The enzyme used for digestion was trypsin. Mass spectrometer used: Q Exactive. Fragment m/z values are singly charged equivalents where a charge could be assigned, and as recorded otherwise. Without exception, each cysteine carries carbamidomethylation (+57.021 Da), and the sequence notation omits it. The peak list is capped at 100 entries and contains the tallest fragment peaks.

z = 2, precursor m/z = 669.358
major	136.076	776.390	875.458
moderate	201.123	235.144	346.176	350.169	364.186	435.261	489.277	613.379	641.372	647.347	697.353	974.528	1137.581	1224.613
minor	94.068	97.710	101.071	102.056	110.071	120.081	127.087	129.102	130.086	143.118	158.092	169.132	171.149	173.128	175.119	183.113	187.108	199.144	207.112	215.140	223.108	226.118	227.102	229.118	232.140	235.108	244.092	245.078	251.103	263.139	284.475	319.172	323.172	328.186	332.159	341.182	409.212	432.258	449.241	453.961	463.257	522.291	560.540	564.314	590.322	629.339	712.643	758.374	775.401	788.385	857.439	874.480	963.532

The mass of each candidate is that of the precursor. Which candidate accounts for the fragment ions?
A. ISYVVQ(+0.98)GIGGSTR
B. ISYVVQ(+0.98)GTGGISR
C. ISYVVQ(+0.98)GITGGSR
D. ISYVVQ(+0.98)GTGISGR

D - ISYVVQ(+0.98)GTGISGR. Compare the matched b and y ions: 11 for A, 13 for B, 12 for C and 15 for D.

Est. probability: 99%
Annotated peaks:
imm. Y: 136.076
y1-NH3: 158.092
internal-VV-CO: 171.149
a2: 173.128
y1: 175.119
b2-H2O: 183.113
internal-VV: 199.144
b2: 201.123
internal-SY-CO: 223.108
internal-VQ(+0.98): 229.118
y2: 232.140
internal-YV-CO: 235.144
internal-SY: 251.103
internal-YV: 263.139
y3: 319.172
internal-VVQ(+0.98): 328.186
internal-SYV-H2O: 332.159
b3-H2O: 346.176
internal-SYV: 350.169
b3: 364.186
y4: 432.258
a4: 435.261
internal-SYVV: 449.241
b4: 463.257
y5: 489.277
y6: 590.322
y7-H2O: 629.339
y7: 647.347
y8-H2O: 758.374
y8: 776.390
y9-H2O: 857.439
y9: 875.458
y10: 974.528
y11: 1137.581
y12: 1224.613